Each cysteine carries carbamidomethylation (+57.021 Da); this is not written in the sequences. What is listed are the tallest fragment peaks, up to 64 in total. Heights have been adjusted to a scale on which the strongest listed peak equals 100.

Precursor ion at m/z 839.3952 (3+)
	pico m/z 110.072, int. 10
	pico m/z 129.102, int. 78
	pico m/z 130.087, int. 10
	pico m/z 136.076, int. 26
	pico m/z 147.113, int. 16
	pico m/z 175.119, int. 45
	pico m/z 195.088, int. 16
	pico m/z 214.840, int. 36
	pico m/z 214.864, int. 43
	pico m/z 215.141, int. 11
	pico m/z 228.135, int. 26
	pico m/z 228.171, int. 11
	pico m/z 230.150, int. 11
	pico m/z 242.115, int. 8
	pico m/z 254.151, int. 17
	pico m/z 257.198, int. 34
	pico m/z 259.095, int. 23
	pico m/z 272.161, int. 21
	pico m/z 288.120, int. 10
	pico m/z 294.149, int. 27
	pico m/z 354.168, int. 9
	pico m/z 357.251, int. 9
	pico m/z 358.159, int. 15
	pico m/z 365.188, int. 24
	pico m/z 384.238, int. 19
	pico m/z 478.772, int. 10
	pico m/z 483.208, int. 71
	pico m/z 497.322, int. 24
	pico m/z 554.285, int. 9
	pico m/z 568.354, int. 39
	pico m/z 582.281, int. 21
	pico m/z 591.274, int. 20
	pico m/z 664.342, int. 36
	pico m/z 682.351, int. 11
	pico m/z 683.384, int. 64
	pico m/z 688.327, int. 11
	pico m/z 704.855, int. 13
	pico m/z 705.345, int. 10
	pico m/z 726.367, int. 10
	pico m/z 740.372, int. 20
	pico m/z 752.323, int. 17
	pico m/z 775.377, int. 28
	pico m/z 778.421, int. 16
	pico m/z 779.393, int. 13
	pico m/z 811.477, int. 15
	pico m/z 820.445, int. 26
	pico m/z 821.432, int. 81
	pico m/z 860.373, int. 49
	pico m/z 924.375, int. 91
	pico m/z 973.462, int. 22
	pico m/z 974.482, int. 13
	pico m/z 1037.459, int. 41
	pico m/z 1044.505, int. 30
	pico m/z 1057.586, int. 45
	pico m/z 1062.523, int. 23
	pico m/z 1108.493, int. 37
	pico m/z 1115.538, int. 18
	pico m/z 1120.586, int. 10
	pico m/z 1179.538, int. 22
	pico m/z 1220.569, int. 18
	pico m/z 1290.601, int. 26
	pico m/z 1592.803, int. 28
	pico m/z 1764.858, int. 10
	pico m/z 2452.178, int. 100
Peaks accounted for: y1-H2O (129.102), y1-NH3 (130.087), imm(Y) (136.076), y1 (147.113), y2-CH4SO (230.150), SEA internal (288.120), y2 (294.149), y3 (365.188), b3 (384.238), b8-H2O 2+ (478.772), b4 (497.322), b5 (568.354), b6 (683.384), y7-CH4SO (688.327), b12 2+ (704.855), b13 2+ (740.372), y7 (752.323), b7 (811.477), y9-CH4SO (860.373), y9 (924.375), y10-CH4SO (973.462), y10 (1037.459), y11-CH4SO (1044.505), b9-CH4SO (1057.586), y11 (1108.493), y12-CH4SO (1115.538), y12 (1179.538), b14 (1592.803), b16 (1764.858)
Peptide call: RVQLADKYM[+15.9949]SEAALGDANSDAM[+15.9949]K
Reliability: high
Competing matches: nothing close
Theoretical neutral mass: 2515.1683 Da
Precursor error: -1.8 ppm
Share of listed intensity explained: 49%
Backbone bonds with an ion: 13 of 22
Order taken from the database: R1-Q3, Y8-E11, G15-D16, A17-D20

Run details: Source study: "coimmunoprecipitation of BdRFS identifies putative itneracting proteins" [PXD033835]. Species: Brachypodium distachyon. Conditions of this sample: material: leaf; health: healthy; extract: co-immunoprecipitation eluate, in-gel trypsin digest. Proteolytic enzyme: trypsin. These spectra were measured on Q Exactive HF. The peak lists were processed by MaxQuant, which moves fragments of known charge to their 1+ m/z.